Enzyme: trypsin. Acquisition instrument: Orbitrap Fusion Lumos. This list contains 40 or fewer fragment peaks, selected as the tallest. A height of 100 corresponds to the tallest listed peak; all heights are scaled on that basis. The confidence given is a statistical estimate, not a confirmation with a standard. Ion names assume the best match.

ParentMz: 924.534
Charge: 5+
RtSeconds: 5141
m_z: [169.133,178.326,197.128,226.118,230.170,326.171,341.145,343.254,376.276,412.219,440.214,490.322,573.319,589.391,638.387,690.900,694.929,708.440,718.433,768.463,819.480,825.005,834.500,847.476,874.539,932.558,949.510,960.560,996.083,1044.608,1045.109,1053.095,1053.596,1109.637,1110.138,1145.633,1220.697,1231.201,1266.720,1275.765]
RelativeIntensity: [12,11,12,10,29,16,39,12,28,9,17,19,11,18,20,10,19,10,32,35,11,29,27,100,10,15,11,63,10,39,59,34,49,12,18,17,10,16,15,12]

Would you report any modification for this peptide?
Yes. Mods: a TMT 6/10/11-plex tag on the N-terminus, a TMT 6/10/11-plex tag on K33 and a TMT 6/10/11-plex tag on K35.

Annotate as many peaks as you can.
b5 (847.476); b6 (960.560); y15^2+i (1045.109); b16^2+i (1053.596); y15^2 (1044.608); int(PQD) (341.145); y9^2 (768.463); b16^2 (1053.095); b4 (718.433); intact tag (230.170); y10^2 (825.005); y1 (376.276); b12^2 (834.500); y7^2 (638.387); y8^2 (694.929); b2 (490.322); b17^2+i (1110.138); b3 (589.391); int(PGADV) (440.214); int(PVE) (326.171); y7 (1275.765); int(PV-CO) (169.133); int(PV) (197.128); b17^2 (1109.637); b1 (343.254); a5 (819.480); y14^2 (996.083); y11^2 (874.539); int(PQ) (226.118); int(PVEIIR) (708.440)

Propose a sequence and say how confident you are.
(+229.16)-LFVEEIPVEIIRPPQDILEAPGADVIFLAELNK(+229.16)DK(+229.16), secure, 99%

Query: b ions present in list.
b1, b2, b3, b4, b5, b6, b12, b16 and b17.

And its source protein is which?
Titin (Ttn, A2ASS6), residues 14694 to 14728.